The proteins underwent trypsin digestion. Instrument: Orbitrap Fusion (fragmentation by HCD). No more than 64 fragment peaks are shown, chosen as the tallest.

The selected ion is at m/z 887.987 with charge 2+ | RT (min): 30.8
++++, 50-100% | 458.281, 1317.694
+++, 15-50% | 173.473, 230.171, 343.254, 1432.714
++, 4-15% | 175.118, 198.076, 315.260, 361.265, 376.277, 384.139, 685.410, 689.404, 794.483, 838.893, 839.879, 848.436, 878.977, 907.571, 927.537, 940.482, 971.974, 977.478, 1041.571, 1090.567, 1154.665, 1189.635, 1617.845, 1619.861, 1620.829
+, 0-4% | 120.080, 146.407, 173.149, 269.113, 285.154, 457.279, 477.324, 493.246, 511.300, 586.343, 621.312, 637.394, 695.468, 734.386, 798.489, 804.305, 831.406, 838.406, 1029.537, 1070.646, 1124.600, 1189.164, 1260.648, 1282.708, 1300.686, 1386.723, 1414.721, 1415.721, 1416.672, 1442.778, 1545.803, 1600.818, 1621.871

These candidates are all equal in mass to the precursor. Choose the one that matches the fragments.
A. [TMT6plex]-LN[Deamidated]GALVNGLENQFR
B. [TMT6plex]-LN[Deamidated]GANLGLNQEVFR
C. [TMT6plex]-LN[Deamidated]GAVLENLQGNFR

Selected: C, [TMT6plex]-LN[Deamidated]GAVLENLQGNFR.

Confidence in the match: confident
Peaks accounted for: 120.080: immonium F, 175.118: y1, 230.171: whole tag, 315.260: a1, 343.254: b1, 458.281: b2, 493.246: y4, 586.343: b4, 621.312: y5, 685.410: b5, 734.386: y6, 798.489: b6, 831.406: y7-NH3, 848.436: y7, 878.977: precursor-H2O(2+), 927.537: b7, 977.478: y8, 1041.571: b8, 1090.567: y9, 1154.665: b9, 1189.635: y10, 1260.648: y11, 1282.708: b10, 1300.686: y12-NH3, 1317.694: y12, 1414.721: y13-H2O, 1415.721: y13-H2O 13C, 1432.714: y13